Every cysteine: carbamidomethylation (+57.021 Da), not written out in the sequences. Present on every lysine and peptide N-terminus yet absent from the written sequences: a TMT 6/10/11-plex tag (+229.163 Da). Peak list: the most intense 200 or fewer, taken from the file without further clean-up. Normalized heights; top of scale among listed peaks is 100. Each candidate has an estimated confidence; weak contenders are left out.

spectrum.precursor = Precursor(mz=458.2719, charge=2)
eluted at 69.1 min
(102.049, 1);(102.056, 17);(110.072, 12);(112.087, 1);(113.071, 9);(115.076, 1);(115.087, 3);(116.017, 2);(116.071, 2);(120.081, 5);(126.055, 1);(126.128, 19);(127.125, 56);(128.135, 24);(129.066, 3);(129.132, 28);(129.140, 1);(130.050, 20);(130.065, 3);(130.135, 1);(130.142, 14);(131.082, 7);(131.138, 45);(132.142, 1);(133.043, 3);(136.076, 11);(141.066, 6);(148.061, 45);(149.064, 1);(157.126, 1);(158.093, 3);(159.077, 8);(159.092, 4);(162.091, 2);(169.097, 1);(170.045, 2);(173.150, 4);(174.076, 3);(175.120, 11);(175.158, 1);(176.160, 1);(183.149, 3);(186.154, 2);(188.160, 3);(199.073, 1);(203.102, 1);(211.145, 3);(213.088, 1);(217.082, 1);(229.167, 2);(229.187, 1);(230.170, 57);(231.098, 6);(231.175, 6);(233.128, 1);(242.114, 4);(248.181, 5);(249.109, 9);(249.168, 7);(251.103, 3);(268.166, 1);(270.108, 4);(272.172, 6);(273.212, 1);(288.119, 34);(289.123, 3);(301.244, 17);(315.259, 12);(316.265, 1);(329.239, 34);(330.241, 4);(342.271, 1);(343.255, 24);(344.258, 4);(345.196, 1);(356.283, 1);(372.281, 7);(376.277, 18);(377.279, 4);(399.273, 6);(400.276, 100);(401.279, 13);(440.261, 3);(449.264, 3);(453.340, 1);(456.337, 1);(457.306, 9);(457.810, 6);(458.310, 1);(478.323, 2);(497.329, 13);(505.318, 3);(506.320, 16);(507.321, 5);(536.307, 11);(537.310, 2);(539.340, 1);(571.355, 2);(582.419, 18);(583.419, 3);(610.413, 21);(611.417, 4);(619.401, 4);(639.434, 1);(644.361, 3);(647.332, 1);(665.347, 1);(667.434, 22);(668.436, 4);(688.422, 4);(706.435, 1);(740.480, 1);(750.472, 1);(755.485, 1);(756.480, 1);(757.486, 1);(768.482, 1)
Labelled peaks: y1 = 148.061, y2 = 249.109, b1 = 329.239, b2 = 400.276, b3 = 497.329, b4 = 610.413, b5 = 667.434, b6 = 768.482, y1-H2O = 130.050, y2-H2O = 231.098, y3-H2O = 288.119, b6-H2O = 750.472, a1 = 301.244, a2 = 372.281, a4 = 582.419, precursor-H2O²⁺ = 449.264, internal-GT-CO = 131.082, internal-GT-H2O = 141.066, internal-GT = 159.077, internal-AP = 169.097, internal-PL-CO = 183.149, internal-PL = 211.145, internal-PLG = 268.166, immonium E = 102.056, whole tag = 230.170, reporter = 126.128, reporter = 127.125, reporter = 128.135, reporter = 129.132, reporter = 129.140, reporter = 130.135, reporter = 130.142, reporter = 131.138, reporter 13C = 132.142, y1 13C = 149.064, whole tag 13C = 231.175, y3-H2O 13C = 289.123, b1 13C = 330.241, b2 13C = 401.279, a4 13C = 583.419, b4 13C = 611.417, b5 13C = 668.436
Shortlist:
1) VAPLGTE 98%
Modified residues: only the fixed ones
Chemical formula: C38[13C]4H71N8[15N]O13
Monoisotopic mass: 914.5276 Da
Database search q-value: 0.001
From protein: Apolipoprotein A-I (APOA1, A0ABI7YH13)
Taxon: Felis catus
Termini: one end was not made by the enzyme

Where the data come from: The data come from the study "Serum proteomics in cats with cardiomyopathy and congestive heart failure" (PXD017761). This sample is of Felis catus origin. Sample conditions: material: serum. The digestion used trypsin. Instrument for these spectra: Q Exactive.